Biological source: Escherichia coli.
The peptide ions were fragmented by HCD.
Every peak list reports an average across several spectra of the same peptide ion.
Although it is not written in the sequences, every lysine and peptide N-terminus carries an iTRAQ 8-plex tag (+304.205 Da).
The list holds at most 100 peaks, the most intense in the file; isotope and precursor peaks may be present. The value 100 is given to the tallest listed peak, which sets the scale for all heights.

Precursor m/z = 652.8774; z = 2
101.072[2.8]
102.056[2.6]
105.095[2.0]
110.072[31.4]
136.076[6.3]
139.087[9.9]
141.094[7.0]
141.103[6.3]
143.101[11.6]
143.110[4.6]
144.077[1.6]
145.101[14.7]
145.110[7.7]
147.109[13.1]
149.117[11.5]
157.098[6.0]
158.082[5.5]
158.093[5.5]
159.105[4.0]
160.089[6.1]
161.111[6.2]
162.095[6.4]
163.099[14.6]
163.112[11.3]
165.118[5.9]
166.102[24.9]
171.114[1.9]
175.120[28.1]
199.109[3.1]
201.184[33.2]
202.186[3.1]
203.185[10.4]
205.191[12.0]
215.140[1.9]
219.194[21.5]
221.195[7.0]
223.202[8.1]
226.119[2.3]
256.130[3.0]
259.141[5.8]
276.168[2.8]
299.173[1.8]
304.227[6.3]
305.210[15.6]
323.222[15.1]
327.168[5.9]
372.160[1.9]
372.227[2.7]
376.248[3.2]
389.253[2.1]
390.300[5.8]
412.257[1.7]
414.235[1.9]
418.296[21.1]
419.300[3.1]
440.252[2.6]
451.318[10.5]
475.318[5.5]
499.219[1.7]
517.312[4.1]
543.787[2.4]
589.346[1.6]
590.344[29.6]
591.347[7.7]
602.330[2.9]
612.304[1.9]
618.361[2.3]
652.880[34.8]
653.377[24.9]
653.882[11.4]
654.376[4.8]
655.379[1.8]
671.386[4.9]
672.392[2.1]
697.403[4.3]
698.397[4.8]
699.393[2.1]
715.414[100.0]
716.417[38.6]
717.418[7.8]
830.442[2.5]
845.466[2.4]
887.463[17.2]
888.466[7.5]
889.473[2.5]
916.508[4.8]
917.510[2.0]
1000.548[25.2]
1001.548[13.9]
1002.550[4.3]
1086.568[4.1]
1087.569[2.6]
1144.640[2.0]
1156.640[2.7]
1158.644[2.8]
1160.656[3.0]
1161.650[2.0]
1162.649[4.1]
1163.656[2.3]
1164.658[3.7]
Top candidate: IGDPTGALTR (prob. 0.99)
Theoretical neutral mass: 1303.7403 Da; Taxon: Escherichia coli; Residues the ladder does not order: none
Marked peaks:
175.120  y1
276.168  y2
389.253  y3
517.312  y5
618.361  y6
715.414  y7
830.442  y8
887.463  y9
418.296  b1
475.318  b2
590.344  b3
845.466  b6
916.508  b7
158.093  y1-NH3
259.141  y2-NH3
372.227  y3-NH3
697.403  y7-H2O
390.300  a1
652.880  precursor++
256.130  internal PTG
327.168  internal PTGA
440.252  internal PTGAL
305.210  intact tag
419.300  b1 iso1
591.347  b3 iso1
653.377  precursor++ iso1
653.882  precursor++ iso2
654.376  precursor++ iso3
716.417  y7 iso1
717.418  y7 iso2
888.466  y9 iso1
889.473  y9 iso2
917.510  b7 iso1